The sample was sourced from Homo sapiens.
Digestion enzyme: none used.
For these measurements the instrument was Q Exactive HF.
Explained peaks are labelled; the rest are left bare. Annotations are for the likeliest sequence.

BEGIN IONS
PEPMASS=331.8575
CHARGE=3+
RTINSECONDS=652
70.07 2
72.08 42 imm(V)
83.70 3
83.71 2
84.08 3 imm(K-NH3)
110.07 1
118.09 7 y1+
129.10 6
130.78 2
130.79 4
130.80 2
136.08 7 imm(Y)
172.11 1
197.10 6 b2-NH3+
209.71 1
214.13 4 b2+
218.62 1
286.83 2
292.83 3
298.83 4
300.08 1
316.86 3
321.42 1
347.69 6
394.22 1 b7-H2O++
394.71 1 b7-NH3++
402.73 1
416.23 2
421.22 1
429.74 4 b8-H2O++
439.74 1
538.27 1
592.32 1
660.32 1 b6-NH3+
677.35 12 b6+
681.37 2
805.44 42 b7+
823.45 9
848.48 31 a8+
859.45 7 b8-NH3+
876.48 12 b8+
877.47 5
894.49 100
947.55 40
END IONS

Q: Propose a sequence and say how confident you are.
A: GRYSGRKAV
How sure: high